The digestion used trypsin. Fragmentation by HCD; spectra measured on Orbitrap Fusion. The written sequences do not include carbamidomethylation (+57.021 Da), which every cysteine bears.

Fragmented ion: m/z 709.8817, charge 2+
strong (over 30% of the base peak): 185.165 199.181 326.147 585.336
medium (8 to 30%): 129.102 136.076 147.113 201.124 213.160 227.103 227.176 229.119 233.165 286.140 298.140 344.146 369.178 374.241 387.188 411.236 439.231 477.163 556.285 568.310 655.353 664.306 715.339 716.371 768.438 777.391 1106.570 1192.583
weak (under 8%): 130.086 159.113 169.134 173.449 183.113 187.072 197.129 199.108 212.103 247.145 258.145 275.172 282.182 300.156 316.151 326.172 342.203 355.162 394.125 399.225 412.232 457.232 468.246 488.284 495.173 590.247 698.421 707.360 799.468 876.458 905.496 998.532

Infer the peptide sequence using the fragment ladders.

Precursor record: m/z 709.8817 | charge 2+ | neutral mass 1417.749 Da.

For the y series, read from the C-terminus and start from water plus a proton (19.018):
y1 147.113: +128.095 = K
y3 374.241: +227.128 = a gap that may be A + R, or L/I + N, or Q + V (this step gives no order)
y4 488.284: +114.043 = N
y5 585.336: +97.052 = P
y6 698.421: +113.085 = L/I
y7 799.468: +101.047 = T
y? 1192.583: +393.115 = a stretch that the mass alone does not identify
How far from the last y ion to MH+? 226.17 = maybe L/I + L/I

Stepping through the b ions from the N-terminus, beginning from a proton (1.007):
b2 227.176: +226.169 = maybe L/I + L/I
b3 342.203: +115.027 = D
b4 457.232: +115.029 = D

Given the precursor mass, the b ion at 457.232 and the y ion at 799.468 break bonds that are 163.06 apart: Y

Reading, N- to C-terminus: <226.169>DDYTLPN<227.128>K (unresolved stretches are given as masses). L = Leu or Ile.

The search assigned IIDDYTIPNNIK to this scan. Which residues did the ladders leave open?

226.169 Da is II, whose residues add up to 226.168.
227.128 Da is NI, whose residues add up to 227.127.
Whole peptide: calculated 1417.745 Da, measured 1417.749.

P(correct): 0.99
Identified fragments: 129.10 -> y1-H2O; 130.09 -> y1-NH3; 136.08 -> Y immonium; 147.11 -> y1; 199.18 -> a2; 227.18 -> b2; 326.15 -> int. PNN; 342.20 -> b3; 344.15 -> int. IDD; 374.24 -> y3; 394.13 -> int. DDY; 439.23 -> int. IPNN; 457.23 -> b4; 488.28 -> y4; 495.17 -> int. DDYT; 568.31 -> y5-NH3; 585.34 -> y5; 698.42 -> y6; 799.47 -> y7; 1192.58 -> y10
Probably co-isolated: IVADLSVPEVSNHIVGSHQK, 3+, precursor 710.38. Ions: 213.16 -> b2; 275.17 -> y2; 399.23 -> b4; 412.23 -> y3; 556.29 -> y5; 655.35 -> y6; 768.44 -> y7; 905.50 -> y8; 1106.57 -> y10